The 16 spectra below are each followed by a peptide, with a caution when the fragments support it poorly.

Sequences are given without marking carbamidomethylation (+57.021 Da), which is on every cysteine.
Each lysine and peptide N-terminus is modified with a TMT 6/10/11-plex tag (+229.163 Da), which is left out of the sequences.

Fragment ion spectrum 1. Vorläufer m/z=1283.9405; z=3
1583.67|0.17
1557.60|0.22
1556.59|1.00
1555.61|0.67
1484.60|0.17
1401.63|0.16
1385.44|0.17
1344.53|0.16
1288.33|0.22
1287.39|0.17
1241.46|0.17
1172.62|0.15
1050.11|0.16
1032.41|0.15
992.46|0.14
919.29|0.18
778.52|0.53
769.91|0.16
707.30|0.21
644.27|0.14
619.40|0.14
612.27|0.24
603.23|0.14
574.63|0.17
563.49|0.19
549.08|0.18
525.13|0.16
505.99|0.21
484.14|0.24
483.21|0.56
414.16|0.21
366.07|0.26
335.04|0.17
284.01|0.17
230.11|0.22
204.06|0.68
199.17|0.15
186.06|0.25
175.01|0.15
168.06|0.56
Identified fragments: nothing assigned
Best candidate: not identified
Measured neutral mass: 3848.800 Da

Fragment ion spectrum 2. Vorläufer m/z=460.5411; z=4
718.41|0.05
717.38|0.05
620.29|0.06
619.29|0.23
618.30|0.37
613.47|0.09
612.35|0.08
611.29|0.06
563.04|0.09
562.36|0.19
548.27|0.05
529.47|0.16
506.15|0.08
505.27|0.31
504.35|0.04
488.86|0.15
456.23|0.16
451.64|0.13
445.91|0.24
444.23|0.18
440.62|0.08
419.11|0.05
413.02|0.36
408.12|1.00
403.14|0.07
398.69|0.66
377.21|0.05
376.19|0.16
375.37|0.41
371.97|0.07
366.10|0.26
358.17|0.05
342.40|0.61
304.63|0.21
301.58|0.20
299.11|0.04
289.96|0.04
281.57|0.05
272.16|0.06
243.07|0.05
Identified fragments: 505.27 (y2 +EK), 618.30 (y3 +L), 717.38 (y4 +V), 611.29 (b6^2), 408.12 (b6^3), 445.91 (b7^3 +L), 488.86 (b8^3 +E), 342.40 (b5-98^3), 375.37 (b6-98^3 or b5^3), 413.02 (b7-98^3 or b3-18^2), 506.15 (y2 13C)
Best candidate: RKVS[Phospho]LVLEK (very strong, 98%)
Modified residues: phosphorylation on S4; Precursor mass error: -0.5 ppm; Intensity explained: 50%; Measured neutral mass: 1838.135 Da; Residues whose order the peaks leave open: R1-L5

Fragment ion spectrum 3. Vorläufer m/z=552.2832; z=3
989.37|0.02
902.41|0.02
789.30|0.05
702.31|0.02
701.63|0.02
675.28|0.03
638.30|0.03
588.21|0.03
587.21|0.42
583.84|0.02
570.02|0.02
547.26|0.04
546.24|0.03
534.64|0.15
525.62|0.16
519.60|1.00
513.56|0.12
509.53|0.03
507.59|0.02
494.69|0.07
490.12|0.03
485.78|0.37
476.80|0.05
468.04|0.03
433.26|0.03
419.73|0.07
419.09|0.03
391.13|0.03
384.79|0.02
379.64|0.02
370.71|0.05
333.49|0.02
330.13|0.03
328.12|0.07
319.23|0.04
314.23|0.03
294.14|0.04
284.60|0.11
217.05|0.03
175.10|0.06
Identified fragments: 175.10 (y1 +R), 391.13 (y3 +SE), 490.12 (y4 +V), 587.21 (y5 +P), 294.14 (y5^2), 702.31 (y6 +D), 789.30 (y7 +S), 902.41 (y8 +L), 989.37 (y9 +S), 284.60 (b3-98^2), 328.12 (b4-98^2), 384.79 (b5-98^2), 485.78 (b7-98^2), 525.62 (b7-18^2), 583.84 (b9-98^2), 638.30 (a3), 534.64 (b7^2 or b8-98^2), 519.60 (parent-98^3), 588.21 (y5 13C)
Best candidate: RLS[Phospho]SLSDPVSER (very strong, 99%)
Modified residues: phosphorylation on S3; Precursor mass error: -0.7 ppm; Intensity explained: 76%; Measured neutral mass: 1653.828 Da; Residues whose order the peaks leave open: R1-S3, S10-E11

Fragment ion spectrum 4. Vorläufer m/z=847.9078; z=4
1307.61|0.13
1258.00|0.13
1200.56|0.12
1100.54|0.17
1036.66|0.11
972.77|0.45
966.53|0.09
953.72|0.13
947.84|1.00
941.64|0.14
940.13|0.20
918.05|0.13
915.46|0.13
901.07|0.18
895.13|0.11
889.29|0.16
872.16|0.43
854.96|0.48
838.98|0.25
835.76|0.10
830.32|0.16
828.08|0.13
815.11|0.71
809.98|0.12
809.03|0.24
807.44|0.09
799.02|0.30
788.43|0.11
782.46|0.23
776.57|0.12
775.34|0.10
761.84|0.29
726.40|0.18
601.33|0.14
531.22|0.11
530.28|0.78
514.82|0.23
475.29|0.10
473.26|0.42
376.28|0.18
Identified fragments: 376.28 (y1 +K), 473.26 (y2 +P), 530.28 (y3 +G), 601.33 (y4 +A), 775.34 (y6 +SS), 514.82 (b7^2), 726.40 (b12^2), 761.84 (b13^2 +A), 854.96 (b14^2 +W), 1036.66 (b17^2 +S[Phospho]PV), 1200.56 (b20^2 +QAE), 1258.00 (b21^2 +D), 1307.61 (b22^2 +V), 889.29 (b15-98^2), 1100.54 (b18^2 or y9-18), 531.22 (y3 13C)
Best candidate: DAPERDDPPASAAWS[Phospho]PVQAEDVSSAGPK (very strong, 99%)
Modified residues: phosphorylation on S15; Precursor mass error: -0.1 ppm; Intensity explained: 40%; Measured neutral mass: 3387.602 Da; Residues whose order the peaks leave open: D1-D7, P8-A12, S15-V17, Q18-E20

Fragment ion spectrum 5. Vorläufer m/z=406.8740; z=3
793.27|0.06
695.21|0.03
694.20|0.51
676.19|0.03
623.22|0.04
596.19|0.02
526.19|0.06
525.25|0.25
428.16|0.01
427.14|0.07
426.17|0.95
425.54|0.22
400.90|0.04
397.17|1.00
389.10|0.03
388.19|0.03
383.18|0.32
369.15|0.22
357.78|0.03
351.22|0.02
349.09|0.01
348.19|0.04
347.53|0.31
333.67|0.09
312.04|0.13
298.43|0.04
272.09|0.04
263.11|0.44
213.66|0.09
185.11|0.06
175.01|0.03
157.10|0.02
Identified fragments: 175.01 (y1 +R), 272.09 (y2 +P), 369.15 (y3 +P), 185.11 (y3^2), 426.17 (y4 +G), 213.66 (y4^2), 263.11 (y5^2 +V), 526.19 (b2 +S[Phospho]E), 623.22 (b3 +P), 312.04 (b3^2), 694.20 (b4 +A), 793.27 (b5 +V), 157.10 (y1-18), 351.22 (y3-18), 428.16 (b2-98), 676.19 (b4-18), 388.19 (b5-18^2), 347.53 (b4^2 or y7^2), 397.17 (b5^2 or b1), 425.54 (b6^2 or b7-98^2), 525.25 (y5 or b3-98), 400.90 (parent-18^3), 427.14 (y4 13C), 695.21 (b4 13C)
Best candidate: S[Phospho]EPAVGPPR (very strong, 99%)
Modified residues: phosphorylation on S1; Precursor mass error: -0.6 ppm; Intensity explained: 89%; Measured neutral mass: 1217.600 Da; Residues whose order the peaks leave open: S1-E2

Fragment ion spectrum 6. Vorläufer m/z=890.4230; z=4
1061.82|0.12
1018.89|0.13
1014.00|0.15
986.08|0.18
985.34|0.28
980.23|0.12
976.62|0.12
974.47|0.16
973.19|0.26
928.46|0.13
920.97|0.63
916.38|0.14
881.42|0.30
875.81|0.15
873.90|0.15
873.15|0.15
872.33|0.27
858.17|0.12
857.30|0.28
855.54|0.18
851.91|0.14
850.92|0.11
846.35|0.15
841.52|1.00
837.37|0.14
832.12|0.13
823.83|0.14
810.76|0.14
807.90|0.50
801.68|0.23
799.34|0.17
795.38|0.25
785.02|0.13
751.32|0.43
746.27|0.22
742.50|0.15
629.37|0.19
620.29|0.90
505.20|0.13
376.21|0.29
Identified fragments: nothing assigned
Best candidate: unassigned
Measured neutral mass: 3557.663 Da

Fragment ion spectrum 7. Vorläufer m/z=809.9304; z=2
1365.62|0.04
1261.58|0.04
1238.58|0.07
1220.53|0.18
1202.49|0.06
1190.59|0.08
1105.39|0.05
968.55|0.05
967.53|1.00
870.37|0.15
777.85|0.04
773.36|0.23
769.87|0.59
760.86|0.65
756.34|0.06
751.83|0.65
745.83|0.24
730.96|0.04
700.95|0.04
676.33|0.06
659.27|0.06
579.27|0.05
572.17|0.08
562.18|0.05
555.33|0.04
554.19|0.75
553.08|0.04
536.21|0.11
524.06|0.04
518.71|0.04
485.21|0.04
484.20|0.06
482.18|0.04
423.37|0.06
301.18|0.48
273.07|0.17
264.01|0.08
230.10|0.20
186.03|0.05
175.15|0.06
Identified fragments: 175.15 (y1 +R), 482.18 (y4 +PPL), 579.27 (y5 +P), 676.33 (y6 +P), 773.36 (y7 +P), 870.37 (y8 +P), 967.53 (y9 +P), 484.20 (y9^2), 301.18 (b1 +A), 485.21 (b3 +PS), 659.27 (y6-17), 756.34 (y7-17), 518.71 (y10-98^2), 1220.53 (y12-98), 554.19 (b4-98), 273.07 (a1), 760.86 (parent-98^2), 555.33 (b4-98 13C), 968.55 (y9 13C)
Best candidate: APSS[Phospho]PPPPPPPLR (very strong, 99%)
Modified residues: phosphorylation on S4; Precursor mass error: -1.3 ppm; Intensity explained: 61%; Measured neutral mass: 1617.846 Da; Residues whose order the peaks leave open: P2-S3, P10-L12

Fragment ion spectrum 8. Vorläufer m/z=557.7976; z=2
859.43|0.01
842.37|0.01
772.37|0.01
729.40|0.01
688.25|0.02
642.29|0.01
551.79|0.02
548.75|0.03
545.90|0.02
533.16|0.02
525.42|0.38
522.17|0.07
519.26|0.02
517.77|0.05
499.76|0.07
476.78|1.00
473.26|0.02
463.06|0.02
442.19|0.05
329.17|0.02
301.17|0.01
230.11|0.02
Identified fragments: nothing assigned
Best candidate: not identified
Measured neutral mass: 1113.581 Da

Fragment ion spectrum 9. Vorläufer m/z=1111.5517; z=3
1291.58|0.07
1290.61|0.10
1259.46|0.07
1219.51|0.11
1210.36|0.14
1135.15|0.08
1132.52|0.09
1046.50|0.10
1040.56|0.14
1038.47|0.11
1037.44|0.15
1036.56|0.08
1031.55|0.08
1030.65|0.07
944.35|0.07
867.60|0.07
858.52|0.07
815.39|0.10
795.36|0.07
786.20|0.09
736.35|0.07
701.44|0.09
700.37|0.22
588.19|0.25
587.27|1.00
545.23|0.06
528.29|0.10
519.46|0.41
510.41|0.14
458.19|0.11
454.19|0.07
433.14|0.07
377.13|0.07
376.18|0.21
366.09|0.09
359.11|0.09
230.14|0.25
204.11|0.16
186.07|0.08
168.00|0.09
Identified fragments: nothing assigned
Best candidate: no reliable match
Measured neutral mass: 3331.633 Da

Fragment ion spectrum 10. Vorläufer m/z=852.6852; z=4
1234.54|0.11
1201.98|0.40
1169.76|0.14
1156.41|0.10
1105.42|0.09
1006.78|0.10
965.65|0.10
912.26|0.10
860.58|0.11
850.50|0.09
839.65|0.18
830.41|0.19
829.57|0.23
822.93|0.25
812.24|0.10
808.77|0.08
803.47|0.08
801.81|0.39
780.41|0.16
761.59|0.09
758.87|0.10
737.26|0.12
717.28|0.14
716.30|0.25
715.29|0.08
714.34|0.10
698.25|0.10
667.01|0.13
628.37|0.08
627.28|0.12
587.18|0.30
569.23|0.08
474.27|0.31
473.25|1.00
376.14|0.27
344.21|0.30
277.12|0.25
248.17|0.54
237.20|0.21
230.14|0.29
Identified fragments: nothing assigned
Best candidate: no reliable match
Measured neutral mass: 3406.712 Da

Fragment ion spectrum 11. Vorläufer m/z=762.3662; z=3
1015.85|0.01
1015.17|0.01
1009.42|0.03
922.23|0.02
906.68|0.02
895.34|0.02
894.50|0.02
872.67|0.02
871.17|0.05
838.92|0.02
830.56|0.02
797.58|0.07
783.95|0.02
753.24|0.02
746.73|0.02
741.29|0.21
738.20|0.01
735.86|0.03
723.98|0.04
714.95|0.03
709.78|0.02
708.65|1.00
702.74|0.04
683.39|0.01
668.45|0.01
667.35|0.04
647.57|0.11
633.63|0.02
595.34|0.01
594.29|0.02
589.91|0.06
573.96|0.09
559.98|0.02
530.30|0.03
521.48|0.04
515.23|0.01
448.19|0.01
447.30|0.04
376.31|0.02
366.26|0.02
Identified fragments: 447.30 (y2 +AK), 366.26 (y4^2 +HM[Oxidation]), 521.48 (y6^2 +FY), 589.91 (y7^2 +H), 1009.42 (b7-98), 573.96 (b8-98^2), 647.57 (b9-98^2), 797.58 (b11-98^2), 871.17 (b12-98^2), 906.68 (b13-98^2), 448.19 (y2 13C)
Best candidate: DVAVS[Phospho]YYHFYHM[Oxidation]AK (very strong, 99%)
Modified residues: phosphorylation on S5 and oxidation on M12; Precursor mass error: -1.1 ppm; Intensity explained: 24%; Measured neutral mass: 2284.077 Da; Residues whose order the peaks leave open: D1-Y7, F9-Y10, H11-M12, A13-K14

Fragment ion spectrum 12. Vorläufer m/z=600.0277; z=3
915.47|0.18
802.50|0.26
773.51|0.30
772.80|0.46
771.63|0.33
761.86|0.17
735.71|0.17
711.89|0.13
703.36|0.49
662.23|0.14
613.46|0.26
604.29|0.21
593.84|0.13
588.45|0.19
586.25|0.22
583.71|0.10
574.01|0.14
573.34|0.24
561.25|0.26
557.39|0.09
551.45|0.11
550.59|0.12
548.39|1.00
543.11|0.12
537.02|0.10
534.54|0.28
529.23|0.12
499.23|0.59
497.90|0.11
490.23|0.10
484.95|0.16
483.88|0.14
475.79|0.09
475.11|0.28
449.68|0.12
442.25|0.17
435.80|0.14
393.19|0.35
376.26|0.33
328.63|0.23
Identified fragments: 376.26 (y1 +K), 475.11 (y2 +V), 604.29 (y3 +E), 703.36 (y4 +V), 802.50 (y5 +V), 915.47 (y6 +L), 442.25 (b3^2 +KS[Phospho]E), 548.39 (b5^2 +LV), 662.23 (b7^2 +VE), 711.89 (b8^2 +V), 586.25 (y3-18), 557.39 (y8-98^2), 328.63 (b2-98^2), 393.19 (b3-98^2), 613.46 (b7-98^2), 499.23 (b5-98^2 or b4^2)
Best candidate: KS[Phospho]ELVVEVK (very strong, 99%)
Modified residues: phosphorylation on S2; Precursor mass error: -0.5 ppm; Intensity explained: 54%; Measured neutral mass: 1797.061 Da; Residues whose order the peaks leave open: K1-E3

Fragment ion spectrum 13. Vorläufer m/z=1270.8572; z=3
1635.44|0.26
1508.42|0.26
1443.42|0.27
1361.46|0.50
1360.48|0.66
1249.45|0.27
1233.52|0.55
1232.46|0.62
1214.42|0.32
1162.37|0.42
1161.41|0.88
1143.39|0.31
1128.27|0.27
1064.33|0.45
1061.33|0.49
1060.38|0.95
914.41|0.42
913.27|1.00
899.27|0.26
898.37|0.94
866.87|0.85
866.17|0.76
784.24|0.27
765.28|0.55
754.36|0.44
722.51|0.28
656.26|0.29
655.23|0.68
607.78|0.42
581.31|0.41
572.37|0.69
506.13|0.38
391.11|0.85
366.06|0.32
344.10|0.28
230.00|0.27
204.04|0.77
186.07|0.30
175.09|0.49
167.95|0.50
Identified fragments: nothing assigned
Best candidate: no peptide assigned
Measured neutral mass: 3809.550 Da

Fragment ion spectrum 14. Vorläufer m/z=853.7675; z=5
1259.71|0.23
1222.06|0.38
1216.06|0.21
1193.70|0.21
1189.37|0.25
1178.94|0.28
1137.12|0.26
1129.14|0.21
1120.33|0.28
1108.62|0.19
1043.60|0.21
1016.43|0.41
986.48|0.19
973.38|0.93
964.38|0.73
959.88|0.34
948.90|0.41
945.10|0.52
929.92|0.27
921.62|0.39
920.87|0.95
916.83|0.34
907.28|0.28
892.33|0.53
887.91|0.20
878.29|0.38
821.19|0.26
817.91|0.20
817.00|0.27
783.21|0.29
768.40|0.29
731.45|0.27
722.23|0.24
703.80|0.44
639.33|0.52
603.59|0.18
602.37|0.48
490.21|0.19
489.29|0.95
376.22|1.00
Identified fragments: nothing assigned
Best candidate: not identified
Measured neutral mass: 4263.801 Da

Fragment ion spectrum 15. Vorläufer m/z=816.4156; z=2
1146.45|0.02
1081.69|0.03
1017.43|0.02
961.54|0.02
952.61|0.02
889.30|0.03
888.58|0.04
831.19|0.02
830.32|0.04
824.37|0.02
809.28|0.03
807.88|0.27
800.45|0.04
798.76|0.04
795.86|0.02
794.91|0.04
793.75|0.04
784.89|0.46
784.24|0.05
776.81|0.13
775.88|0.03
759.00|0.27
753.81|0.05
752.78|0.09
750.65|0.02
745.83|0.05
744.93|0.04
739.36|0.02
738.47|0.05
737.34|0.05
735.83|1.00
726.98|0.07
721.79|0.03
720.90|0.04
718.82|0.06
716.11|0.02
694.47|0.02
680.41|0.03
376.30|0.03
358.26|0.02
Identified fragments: nothing assigned
Best candidate: no confident match
Measured neutral mass: 1630.817 Da

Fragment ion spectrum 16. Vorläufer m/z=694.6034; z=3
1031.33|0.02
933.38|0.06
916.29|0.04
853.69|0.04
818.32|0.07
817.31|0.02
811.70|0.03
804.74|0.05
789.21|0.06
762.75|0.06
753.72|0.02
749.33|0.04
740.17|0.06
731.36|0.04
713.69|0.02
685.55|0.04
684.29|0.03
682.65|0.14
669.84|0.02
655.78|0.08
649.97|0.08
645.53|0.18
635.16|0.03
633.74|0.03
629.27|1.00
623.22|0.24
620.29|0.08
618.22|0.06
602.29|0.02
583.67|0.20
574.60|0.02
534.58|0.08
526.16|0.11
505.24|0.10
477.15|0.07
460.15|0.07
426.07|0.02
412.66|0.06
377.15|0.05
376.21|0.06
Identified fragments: 376.21 (y1 +K), 505.24 (y2 +E), 620.29 (y3 +D), 749.33 (y4 +E), 916.29 (y5 +S[Phospho]), 1031.33 (y6 +D), 811.70 (y11^2), 460.15 (b2 +DD), 684.29 (b4 +SH), 426.07 (b5^2 +S[Phospho]), 526.16 (b7^2 +AE), 583.67 (b8^2 +D), 789.21 (b11^2 +S[Phospho]ED), 853.69 (b12^2 +E), 602.29 (y3-18), 731.36 (y4-18), 818.32 (y5-98), 933.38 (y6-98), 762.75 (y11-98^2), 412.66 (b6-98^2), 477.15 (b7-98^2), 534.58 (b8-98^2), 618.22 (b9-98^2), 682.65 (b10-98^2), 740.17 (b11-98^2), 804.74 (b12-98^2)
Best candidate: DDSHS[Phospho]AEDS[Phospho]EDEK (moderate, 80%); DDS[Phospho]HSAEDS[Phospho]EDEK (very weak, 20%)
The peaks do not settle the modification site.
Measured neutral mass: 2080.788 Da

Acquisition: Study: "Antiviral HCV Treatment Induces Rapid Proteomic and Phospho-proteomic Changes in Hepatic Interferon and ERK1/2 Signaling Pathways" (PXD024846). Species sampled: Homo sapiens. MS instrument: Orbitrap Fusion. The fragment scans are low resolution (about ±0.5 m/z).